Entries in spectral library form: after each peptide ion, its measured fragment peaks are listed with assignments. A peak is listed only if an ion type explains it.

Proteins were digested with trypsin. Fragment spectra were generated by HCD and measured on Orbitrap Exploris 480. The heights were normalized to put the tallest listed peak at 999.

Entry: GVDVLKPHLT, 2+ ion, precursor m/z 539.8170
#1 129.102:999 a2
#2 467.261:494 y4
#3 272.124:413 b3
#4 157.097:388 b2
#5 922.535:181 y8
#6 708.439:171 y6
#7 595.356:142 y5
#8 846.484:135 b8
#9 110.071:121 imm H
#10 370.208:108 y3
#11 348.202:108 internal PHL
#12 476.299:104 internal LKPH
#13 343.198:83 a4
#14 371.191:76 b4
#15 314.171:74 internal VDV
#16 215.139:69 y2-H2O
#17 423.746:64 b8^2+
#18 233.149:60 y2
#19 449.251:56 y4-H2O
#20 461.772:52 y8^2+
#21 807.503:49 y7
#22 363.214:45 internal KPH
#23 577.344:40 y5-H2O
Estimated confidence: very high, 99%